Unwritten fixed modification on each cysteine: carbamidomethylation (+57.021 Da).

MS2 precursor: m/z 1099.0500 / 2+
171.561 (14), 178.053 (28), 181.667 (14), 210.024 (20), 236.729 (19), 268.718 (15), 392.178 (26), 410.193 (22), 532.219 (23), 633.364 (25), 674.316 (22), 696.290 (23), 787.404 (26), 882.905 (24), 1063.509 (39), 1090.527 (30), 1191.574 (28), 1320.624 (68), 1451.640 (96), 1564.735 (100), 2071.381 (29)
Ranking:
#1 IKDYLLMEQEFIQNQER, very likely, 90%
Theoretical neutral mass: 2196.0885 Da
Precursor error: -1.4 ppm
Intensity explained: 67%
Bonds covered: 7 of 16
Taxon: Caenorhabditis elegans
Residues whose order the peaks leave open: I1-L5, E10-F11, Q13-R17
Marked peaks:
392.178,int DYL
633.364,b5
674.316,y5
787.404,y6
1063.509,y8
1090.527,prec-NH3++
1191.574,y9
1320.624,y10
1451.640,y11
1564.735,y12

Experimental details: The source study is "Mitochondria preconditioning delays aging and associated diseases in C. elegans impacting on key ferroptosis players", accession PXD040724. Material from Caenorhabditis elegans was analysed. Conditions of this sample: material: whole worms; extract: tryptic digest of worm lysate. Enzyme used for proteolysis: trypsin. The spectra were recorded on Q Exactive.